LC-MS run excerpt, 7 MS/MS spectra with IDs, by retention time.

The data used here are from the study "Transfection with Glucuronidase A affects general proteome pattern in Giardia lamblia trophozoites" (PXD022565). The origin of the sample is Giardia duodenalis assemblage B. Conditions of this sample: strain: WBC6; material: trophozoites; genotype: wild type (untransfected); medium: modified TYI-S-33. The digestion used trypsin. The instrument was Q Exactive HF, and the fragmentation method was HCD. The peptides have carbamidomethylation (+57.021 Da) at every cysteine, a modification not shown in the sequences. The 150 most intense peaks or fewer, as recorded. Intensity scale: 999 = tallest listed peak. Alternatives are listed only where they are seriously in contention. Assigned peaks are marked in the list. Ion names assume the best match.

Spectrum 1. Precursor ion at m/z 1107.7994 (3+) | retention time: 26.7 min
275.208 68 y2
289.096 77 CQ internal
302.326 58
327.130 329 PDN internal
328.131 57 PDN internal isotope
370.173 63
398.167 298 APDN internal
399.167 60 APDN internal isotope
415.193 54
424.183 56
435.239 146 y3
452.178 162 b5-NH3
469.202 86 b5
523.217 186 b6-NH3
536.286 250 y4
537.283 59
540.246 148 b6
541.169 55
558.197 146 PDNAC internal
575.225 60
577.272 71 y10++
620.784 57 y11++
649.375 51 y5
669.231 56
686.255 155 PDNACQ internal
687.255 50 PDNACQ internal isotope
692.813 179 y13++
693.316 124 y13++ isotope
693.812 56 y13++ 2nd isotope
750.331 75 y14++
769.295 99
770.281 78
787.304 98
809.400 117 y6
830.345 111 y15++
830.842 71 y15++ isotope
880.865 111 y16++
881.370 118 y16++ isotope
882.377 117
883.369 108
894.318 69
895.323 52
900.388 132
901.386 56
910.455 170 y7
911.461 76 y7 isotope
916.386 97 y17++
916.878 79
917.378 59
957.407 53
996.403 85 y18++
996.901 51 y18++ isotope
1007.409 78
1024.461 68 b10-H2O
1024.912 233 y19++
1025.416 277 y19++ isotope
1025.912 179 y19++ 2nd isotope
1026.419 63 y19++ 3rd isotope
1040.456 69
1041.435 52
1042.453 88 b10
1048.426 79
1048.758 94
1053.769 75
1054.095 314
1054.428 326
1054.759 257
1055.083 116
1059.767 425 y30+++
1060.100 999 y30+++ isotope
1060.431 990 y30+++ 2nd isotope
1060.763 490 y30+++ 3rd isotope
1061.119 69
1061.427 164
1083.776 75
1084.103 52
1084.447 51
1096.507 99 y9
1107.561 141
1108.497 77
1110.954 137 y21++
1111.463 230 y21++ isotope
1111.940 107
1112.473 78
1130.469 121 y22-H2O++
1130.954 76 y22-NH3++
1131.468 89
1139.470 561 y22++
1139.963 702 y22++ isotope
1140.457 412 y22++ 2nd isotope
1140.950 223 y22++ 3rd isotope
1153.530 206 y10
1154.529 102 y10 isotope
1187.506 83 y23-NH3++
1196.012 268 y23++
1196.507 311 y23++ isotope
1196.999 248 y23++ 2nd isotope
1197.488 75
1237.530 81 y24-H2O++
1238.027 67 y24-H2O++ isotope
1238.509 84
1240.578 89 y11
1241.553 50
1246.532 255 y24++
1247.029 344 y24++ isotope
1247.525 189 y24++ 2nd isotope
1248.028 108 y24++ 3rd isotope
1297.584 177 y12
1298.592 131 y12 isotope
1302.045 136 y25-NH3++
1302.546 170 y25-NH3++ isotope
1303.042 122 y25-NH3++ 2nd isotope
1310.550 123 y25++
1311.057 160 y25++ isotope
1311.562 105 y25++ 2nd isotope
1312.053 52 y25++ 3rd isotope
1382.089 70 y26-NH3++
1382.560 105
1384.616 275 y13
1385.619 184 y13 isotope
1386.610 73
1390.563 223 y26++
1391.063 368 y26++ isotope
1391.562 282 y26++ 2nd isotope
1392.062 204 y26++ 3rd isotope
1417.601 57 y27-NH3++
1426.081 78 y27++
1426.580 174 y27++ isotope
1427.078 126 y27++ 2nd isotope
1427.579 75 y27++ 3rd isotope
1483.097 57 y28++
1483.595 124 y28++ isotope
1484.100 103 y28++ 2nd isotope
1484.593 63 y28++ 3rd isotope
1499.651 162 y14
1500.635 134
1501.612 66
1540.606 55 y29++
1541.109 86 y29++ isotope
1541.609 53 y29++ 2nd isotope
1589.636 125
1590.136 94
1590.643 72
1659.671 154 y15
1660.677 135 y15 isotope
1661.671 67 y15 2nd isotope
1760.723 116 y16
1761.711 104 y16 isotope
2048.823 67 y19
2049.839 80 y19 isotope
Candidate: AAPDNACQTLGTAGCATCDSGSGGETCLTCKK isolated at M+2 [0.99]
Calculated monoisotopic mass: 3318.3679 Da
Neutral mass: 3320.376 Da (M+2 peak)
Order taken from the database: T12-A13, G24-E25

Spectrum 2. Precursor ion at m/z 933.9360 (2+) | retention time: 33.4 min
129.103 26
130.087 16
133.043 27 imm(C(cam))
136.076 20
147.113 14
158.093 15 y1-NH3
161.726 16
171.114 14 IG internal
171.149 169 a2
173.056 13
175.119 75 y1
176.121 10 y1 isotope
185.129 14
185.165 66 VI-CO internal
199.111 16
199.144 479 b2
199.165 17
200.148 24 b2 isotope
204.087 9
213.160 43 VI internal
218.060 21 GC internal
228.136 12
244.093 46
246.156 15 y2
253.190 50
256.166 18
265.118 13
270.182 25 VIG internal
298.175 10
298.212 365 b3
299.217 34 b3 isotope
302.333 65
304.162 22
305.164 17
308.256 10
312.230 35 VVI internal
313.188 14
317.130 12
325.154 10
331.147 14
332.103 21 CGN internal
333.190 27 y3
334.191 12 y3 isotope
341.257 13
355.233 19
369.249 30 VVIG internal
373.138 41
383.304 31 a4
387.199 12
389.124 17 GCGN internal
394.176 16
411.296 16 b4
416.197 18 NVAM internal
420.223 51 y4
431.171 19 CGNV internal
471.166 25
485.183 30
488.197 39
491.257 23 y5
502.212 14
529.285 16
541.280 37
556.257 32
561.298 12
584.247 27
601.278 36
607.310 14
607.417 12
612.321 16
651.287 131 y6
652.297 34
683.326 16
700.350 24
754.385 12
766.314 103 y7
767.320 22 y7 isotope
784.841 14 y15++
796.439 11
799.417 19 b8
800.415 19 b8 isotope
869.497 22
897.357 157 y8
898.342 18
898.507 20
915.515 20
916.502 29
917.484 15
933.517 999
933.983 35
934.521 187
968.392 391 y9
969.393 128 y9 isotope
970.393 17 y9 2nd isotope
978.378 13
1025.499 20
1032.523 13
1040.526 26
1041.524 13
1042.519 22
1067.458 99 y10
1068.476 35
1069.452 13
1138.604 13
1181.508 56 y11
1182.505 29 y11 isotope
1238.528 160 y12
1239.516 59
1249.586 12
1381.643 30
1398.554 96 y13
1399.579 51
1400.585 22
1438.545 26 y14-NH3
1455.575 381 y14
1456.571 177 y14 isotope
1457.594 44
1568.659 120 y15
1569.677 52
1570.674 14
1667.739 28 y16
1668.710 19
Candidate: VVVIGCGNVAMDCASSAR isolated at M+1 [0.99]
Calculated monoisotopic mass: 1864.8594 Da
Neutral mass: 1865.857 Da (M+1 peak)
Order taken from the database: none

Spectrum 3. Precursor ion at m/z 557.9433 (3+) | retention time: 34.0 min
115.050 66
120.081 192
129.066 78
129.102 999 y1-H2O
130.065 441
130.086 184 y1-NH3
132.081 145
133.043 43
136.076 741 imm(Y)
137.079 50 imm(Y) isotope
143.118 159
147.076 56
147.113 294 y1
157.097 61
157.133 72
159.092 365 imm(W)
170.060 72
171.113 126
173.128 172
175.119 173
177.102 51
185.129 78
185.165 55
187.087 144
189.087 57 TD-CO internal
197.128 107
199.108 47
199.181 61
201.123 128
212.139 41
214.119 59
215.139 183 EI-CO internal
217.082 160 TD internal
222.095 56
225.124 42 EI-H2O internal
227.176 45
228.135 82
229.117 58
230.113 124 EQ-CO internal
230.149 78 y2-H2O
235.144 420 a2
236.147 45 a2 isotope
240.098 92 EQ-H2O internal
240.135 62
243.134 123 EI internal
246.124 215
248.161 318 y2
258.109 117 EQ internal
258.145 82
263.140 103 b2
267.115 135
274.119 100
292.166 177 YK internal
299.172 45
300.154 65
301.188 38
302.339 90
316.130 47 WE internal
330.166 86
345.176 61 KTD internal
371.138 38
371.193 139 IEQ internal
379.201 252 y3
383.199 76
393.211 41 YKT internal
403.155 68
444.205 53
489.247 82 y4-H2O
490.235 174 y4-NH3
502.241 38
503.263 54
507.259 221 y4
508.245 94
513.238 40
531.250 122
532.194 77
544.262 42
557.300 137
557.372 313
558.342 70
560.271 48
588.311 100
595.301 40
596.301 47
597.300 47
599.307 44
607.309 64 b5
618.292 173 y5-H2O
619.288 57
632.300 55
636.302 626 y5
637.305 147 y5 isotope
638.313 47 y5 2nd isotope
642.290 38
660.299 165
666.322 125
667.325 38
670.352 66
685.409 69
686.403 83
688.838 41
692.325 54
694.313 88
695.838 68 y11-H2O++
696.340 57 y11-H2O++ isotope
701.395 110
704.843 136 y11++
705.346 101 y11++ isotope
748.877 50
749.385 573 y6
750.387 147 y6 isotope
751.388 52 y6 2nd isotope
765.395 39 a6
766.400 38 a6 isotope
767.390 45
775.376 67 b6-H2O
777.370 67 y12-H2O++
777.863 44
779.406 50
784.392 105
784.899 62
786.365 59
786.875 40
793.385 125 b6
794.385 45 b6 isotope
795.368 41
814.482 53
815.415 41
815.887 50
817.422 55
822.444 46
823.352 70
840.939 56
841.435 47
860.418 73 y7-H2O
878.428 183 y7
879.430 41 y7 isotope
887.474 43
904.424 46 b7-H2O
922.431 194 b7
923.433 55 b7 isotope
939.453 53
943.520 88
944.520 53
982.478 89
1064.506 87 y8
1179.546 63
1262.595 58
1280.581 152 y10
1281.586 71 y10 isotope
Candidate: VYKTDWEIEQMTK isolated at M+1 [0.99]
Calculated monoisotopic mass: 1669.8022 Da
Neutral mass: 1670.808 Da (M+1 peak)
Order taken from the database: V1-Y2, T4-D5

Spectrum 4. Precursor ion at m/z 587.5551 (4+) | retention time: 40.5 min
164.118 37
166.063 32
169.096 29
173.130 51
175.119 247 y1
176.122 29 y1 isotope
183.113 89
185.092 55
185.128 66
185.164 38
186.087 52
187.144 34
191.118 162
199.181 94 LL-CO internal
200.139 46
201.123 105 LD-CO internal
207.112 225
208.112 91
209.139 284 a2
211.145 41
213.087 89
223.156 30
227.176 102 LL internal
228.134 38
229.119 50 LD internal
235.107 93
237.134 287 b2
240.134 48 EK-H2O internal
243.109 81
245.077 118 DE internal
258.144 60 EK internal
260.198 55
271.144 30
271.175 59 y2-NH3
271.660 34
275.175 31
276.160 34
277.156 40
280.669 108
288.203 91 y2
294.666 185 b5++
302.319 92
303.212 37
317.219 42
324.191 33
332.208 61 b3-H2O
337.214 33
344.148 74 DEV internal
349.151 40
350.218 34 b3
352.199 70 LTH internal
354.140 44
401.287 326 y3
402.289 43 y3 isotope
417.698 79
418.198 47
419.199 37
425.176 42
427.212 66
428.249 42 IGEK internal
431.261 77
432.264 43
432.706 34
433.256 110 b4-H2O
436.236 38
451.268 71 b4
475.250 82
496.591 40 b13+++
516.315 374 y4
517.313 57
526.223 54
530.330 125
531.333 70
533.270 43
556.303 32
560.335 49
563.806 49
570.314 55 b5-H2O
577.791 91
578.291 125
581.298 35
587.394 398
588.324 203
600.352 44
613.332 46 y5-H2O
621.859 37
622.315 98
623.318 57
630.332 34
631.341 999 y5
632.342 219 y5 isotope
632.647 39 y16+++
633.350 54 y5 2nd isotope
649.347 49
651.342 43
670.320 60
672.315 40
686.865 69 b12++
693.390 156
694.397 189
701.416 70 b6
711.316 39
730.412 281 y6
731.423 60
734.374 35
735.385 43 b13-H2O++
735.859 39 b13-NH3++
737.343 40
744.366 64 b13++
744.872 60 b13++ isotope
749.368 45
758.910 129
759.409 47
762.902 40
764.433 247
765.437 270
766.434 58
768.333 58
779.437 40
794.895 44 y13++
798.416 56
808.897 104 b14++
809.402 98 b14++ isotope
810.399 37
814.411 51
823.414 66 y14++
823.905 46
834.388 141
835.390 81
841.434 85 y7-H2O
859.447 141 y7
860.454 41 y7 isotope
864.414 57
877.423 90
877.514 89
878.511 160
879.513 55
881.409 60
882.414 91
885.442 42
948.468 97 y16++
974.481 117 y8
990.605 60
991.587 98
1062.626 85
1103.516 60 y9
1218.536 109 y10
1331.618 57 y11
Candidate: HVLTHIGEKLDEDEVDDLLR isolated at M+1 [0.99]
Calculated monoisotopic mass: 2345.1863 Da
Neutral mass: 2346.191 Da (M+1 peak)
Order taken from the database: H1-V2, E8-K9

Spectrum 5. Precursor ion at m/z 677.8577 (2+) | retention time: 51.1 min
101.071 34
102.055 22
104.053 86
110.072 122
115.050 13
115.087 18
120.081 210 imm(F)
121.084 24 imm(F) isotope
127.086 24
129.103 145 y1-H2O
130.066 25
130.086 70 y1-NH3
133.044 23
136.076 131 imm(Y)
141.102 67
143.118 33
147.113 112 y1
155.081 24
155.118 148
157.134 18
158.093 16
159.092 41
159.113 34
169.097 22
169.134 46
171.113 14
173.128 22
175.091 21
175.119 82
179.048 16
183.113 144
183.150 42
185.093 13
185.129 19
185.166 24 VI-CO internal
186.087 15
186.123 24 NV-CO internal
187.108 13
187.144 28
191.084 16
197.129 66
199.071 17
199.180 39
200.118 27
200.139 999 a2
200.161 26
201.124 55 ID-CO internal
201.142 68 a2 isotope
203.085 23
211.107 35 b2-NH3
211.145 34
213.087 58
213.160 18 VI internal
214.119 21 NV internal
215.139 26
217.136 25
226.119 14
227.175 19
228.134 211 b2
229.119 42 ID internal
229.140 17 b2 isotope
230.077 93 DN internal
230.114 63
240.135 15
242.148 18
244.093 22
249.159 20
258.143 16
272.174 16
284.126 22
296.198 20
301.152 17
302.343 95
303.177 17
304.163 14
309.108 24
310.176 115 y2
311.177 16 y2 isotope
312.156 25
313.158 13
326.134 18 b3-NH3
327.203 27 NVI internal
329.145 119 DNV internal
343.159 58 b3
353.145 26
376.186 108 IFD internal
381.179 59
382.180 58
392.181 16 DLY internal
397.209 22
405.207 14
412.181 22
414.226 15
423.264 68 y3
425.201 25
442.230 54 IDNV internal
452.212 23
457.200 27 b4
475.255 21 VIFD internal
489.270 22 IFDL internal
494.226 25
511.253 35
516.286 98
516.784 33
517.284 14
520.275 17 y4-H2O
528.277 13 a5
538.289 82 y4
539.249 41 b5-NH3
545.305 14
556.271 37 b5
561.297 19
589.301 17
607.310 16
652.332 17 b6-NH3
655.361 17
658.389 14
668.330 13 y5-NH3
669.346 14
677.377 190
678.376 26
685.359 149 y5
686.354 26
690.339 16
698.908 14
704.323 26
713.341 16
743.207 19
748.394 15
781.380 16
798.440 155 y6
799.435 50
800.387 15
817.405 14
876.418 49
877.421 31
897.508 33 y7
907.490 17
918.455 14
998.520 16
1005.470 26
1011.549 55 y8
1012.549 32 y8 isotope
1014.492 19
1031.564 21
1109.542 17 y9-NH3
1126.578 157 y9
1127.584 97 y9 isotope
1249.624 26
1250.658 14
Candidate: NIDNVIFDLYK isolated at M+1 [0.99]
Calculated monoisotopic mass: 1352.6976 Da
Neutral mass: 1353.701 Da (M+1 peak)
Order taken from the database: N1-I2

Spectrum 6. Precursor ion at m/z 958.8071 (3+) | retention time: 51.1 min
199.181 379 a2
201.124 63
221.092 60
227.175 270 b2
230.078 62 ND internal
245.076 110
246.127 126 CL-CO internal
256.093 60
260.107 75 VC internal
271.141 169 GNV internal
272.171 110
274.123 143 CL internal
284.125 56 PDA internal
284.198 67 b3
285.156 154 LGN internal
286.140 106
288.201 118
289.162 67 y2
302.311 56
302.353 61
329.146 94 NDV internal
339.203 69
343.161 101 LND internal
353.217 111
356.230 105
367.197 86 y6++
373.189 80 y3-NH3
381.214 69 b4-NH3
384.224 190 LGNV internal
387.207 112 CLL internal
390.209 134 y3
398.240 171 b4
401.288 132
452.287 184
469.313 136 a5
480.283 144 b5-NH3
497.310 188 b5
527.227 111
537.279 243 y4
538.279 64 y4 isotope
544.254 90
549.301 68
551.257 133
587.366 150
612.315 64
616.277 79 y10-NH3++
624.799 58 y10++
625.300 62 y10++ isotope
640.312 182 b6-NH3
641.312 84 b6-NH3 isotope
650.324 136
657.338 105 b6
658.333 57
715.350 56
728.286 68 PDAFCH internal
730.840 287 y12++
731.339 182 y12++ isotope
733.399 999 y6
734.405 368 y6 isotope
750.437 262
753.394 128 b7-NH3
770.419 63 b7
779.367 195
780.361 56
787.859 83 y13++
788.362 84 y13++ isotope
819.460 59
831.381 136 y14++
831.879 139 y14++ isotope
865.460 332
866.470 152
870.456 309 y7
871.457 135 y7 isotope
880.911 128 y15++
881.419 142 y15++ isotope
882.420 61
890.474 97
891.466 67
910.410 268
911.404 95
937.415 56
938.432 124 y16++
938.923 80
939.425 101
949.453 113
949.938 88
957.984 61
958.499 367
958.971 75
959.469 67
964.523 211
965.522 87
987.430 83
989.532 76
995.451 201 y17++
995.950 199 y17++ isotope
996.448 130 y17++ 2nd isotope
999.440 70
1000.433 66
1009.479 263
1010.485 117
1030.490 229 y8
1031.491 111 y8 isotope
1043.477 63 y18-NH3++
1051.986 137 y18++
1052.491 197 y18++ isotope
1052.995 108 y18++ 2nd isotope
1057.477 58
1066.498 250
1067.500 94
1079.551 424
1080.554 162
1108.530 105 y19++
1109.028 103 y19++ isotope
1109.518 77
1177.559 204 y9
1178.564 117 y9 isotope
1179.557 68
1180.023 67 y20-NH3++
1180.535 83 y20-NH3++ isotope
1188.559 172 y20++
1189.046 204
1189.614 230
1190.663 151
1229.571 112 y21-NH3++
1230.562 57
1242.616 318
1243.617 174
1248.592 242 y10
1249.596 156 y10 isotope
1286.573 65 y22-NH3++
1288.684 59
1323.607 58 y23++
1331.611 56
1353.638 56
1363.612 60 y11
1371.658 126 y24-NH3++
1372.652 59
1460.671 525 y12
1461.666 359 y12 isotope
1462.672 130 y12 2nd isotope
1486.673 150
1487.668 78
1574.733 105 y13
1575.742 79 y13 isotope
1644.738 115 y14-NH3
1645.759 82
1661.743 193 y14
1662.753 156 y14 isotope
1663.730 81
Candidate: LLGNVCLLNDVSNPDAFCHPVFTNR isolated at M+2 [0.99]
Calculated monoisotopic mass: 2871.3796 Da
Neutral mass: 2873.399 Da (M+2 peak)
Order taken from the database: P20-V21, N24-R25

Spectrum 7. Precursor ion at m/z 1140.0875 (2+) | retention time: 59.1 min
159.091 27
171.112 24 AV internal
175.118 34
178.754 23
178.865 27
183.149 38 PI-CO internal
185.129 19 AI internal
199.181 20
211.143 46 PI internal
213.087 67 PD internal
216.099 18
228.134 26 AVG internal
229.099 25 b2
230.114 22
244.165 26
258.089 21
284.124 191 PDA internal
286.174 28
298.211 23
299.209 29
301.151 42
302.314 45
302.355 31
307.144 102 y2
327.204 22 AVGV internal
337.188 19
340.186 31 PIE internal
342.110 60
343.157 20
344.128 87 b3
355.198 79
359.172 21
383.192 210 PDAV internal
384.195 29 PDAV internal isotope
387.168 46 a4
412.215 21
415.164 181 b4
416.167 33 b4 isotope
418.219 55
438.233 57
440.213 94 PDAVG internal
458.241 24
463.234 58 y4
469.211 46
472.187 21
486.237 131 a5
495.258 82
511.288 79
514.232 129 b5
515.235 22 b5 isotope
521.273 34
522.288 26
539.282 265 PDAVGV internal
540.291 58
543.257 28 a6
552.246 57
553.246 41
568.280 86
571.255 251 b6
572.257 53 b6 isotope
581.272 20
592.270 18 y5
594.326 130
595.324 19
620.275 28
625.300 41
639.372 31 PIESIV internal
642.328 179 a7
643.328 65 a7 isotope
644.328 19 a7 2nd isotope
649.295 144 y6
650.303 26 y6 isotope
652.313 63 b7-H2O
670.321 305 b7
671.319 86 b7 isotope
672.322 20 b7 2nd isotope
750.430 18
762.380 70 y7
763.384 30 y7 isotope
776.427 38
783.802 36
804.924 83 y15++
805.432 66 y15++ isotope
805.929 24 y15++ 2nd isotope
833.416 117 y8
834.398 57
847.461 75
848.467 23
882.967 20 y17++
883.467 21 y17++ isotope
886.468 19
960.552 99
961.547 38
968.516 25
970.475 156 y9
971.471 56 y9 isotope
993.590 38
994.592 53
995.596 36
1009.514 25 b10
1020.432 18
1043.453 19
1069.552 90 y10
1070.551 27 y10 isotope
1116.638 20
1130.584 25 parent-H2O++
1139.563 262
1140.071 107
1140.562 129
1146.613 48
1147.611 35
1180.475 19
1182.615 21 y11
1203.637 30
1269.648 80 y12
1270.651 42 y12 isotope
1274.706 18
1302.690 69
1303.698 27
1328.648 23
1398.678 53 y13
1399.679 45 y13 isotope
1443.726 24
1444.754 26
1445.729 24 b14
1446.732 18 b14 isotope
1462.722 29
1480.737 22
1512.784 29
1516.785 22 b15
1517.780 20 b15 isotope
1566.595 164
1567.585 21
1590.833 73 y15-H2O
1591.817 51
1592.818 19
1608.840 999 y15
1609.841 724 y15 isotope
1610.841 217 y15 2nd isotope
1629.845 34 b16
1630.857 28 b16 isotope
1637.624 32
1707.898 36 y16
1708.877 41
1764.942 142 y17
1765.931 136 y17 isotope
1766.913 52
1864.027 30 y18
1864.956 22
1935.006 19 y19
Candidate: MPDAVGVPIESIVHAIGEGVCK isolated at M+1 [0.99]
Calculated monoisotopic mass: 2277.1497 Da
Neutral mass: 2278.160 Da (M+1 peak)
Order taken from the database: M1-P2, P8-I9, G19-V20, C21-K22